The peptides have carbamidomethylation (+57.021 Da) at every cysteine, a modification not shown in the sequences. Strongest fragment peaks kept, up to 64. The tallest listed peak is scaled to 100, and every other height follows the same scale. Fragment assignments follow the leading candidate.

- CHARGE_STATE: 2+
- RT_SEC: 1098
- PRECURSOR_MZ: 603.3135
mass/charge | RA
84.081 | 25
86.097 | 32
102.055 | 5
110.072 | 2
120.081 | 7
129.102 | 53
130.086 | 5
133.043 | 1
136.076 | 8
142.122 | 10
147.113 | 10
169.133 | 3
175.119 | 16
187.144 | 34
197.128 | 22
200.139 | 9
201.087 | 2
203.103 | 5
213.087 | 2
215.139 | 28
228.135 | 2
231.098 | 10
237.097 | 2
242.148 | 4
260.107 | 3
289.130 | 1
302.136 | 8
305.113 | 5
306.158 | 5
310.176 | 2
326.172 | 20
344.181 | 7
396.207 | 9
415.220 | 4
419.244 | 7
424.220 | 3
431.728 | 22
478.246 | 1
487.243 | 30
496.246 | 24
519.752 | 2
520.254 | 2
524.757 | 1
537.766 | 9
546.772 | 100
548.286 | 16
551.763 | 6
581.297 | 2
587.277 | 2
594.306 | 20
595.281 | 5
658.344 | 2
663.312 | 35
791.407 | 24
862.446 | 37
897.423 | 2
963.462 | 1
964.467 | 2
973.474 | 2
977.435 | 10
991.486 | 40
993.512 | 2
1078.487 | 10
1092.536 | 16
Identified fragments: Imm-K-NH3 = 84.081 | Imm-L/I = 86.097 | Imm-E = 102.055 | y1 = 175.119 | a2 = 187.144 | b2-H2O = 197.128 | int. AK = 200.139 | int. EA = 201.087 | int. TE-CO = 203.103 | int. TE-H2O = 213.087 | b2 = 215.139 | int. TE = 231.098 | y2-NH3 = 289.130 | int. TEA = 302.136 | y2 = 306.158 | b3-H2O = 326.172 | b3 = 344.181 | y6++ = 396.207 | b4 = 415.220 | y3 = 419.244 | y7++ = 431.728 | y8-H2O++ = 487.243 | y8++ = 496.246 | y9-H2O++ = 537.766 | y9++ = 546.772 | y4 = 548.286 | precursor-H2O++ = 594.306 | b6 = 658.344 | y5 = 663.312 | y6 = 791.407 | y7 = 862.446 | y8-H2O = 973.474 | y8 = 991.486 | y9 = 1092.536
Candidate peptides:
1) ITEAKDELMR	confident
Chemical formula: C50H88N14O18S
Mass error: +0.2 ppm
Explained intensity: 79%
Cleavages seen: 9 of 9
Source protein: ADP-ribosylation factor (PSYICH_LOCUS14938, A0A9P0D5L2)
Precursor neutral mass: 1204.612 Da
Residues the ladder does not order: none

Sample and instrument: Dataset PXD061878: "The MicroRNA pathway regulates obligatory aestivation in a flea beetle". Source species: Psylliodes chrysocephalus. Conditions of this sample: material: whole body, adult females (pool of 4). Proteins were subjected to digestion with trypsin. Note that the data were acquired on Q Exactive with HCD fragmentation.